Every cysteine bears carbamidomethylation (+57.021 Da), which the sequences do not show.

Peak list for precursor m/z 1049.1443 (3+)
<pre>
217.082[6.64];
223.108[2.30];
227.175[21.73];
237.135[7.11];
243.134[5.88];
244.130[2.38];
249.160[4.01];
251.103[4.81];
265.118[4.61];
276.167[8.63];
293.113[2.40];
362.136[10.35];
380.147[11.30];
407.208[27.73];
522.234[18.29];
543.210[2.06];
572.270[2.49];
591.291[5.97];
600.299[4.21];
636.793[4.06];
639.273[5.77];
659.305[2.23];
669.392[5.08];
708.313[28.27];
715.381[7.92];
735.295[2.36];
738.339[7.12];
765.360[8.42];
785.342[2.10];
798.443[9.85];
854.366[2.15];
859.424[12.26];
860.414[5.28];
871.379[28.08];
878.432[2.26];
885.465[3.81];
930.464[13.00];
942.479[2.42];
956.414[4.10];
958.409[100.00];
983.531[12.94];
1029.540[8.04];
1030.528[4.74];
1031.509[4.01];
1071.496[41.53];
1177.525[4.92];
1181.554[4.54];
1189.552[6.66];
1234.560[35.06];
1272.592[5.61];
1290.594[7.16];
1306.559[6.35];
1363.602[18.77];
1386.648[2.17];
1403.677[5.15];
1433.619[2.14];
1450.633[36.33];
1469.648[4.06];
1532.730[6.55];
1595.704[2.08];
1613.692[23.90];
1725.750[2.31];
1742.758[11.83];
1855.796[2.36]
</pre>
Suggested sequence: IIADKQESGSCTLEYSEYISYWDMTR, 0.99
Calculated monoisotopic mass: 3144.4056 Da; Mass error: +1.7 ppm; Bond coverage: 19 of 25; From protein: Sushi, von Willebrand factor type A, EGF and pentraxin domain-containing protein 1 (DPMN_153624, A0A9D4J685); Observed mass: 3144.411 Da; Residues whose order the peaks leave open: A3-Q6, S10-C11, T25-R26
Fragment annotation: y(2) = 276.167, y(3) = 407.208, y(4) = 522.234, y(5) = 708.313, y(6) = 871.379, y(7) = 958.409, y(8) = 1071.496, y(9) = 1234.560, y(10) = 1363.602, y(11) = 1450.633, y(12) = 1613.692, y(13) = 1742.758, b(2) = 227.175, b(6) = 669.392, b(7) = 798.443, b(8) = 885.465, b(9) = 942.479, b(11) = 1189.552, b(12) = 1290.594, b(13) = 1403.677, b(14) = 1532.730, y(11)-NH3 = 1433.619, y(12)-H2O = 1595.704, b(12)-H2O = 1272.592, b(12)-H2O++ = 636.793, b(13)-NH3 = 1386.648, internal-ES = 217.082, internal-YS-CO = 223.108, internal-LE = 243.134, internal-DK = 244.130, internal-YS = 251.103, internal-EY-CO = 265.118, internal-EY = 293.113, internal-EYS-H2O = 362.136, internal-EYS = 380.147, internal-YSEY = 543.210

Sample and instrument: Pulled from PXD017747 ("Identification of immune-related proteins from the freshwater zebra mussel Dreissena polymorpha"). Material from Dreissena polymorpha was analysed. Digest: trypsin. Measurements were performed with Q Exactive HF as the instrument.